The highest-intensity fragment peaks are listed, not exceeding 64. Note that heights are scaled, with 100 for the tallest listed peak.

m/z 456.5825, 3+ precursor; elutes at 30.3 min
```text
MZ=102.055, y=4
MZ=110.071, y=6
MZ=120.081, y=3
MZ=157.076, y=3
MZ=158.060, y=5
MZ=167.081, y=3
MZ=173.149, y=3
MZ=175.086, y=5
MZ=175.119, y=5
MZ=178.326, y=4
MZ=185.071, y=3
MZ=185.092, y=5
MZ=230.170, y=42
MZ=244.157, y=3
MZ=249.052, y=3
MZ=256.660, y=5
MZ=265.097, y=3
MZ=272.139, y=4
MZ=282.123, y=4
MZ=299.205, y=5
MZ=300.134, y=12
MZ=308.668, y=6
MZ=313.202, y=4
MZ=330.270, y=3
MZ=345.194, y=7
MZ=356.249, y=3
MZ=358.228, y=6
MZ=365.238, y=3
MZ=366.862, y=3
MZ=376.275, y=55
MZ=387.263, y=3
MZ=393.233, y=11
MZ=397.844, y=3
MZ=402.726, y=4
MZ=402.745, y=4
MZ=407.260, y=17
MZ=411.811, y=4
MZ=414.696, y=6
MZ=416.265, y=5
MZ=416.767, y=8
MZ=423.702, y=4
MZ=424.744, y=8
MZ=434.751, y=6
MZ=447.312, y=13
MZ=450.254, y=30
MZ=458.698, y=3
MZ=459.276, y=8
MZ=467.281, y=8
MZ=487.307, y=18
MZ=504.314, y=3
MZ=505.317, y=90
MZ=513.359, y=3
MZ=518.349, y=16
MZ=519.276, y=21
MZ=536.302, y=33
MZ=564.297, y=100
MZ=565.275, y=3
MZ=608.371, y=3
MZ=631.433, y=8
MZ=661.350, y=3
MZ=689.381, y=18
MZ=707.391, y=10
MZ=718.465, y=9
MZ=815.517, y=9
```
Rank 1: [TMT6plex]-YGNPW[Oxidation]EK[TMT6plex] 90%
Calculated mass: 1366.7287 Da
Measured neutral mass: 1366.726 Da
Explained peaks: y1 +K[TMT6plex] = 376.28, y2 +E = 505.32, y3 +W[Oxidation] = 707.39, y4++ +P = 402.73, b1 +[TMT6plex]-Y = 393.23, b2 +G = 450.25, b3 +N = 564.30, b4 +P = 661.35, y2-H2O = 487.31, y2-H2O++ = 244.16, y3-H2O = 689.38, y3-H2O++ = 345.19, a1 = 365.24, a3 = 536.30, internal-PW[Oxidation]-CO = 272.14, internal-PW[Oxidation] = 300.13, immonium E = 102.06, tag ion = 230.17

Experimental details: In terms of species, the sample is from Mus musculus. The sample: strain: C57BL/6J; material: quadriceps muscle; extract: TiO2 phosphopeptide enrichment (acetyl-lysine flow-through); sex: female; mixed groups: young, aged, aged + Corylin, pooled reference. The proteins were cleaved with trypsin. The mass spectrometer used for acquisition was Orbitrap Fusion Lumos.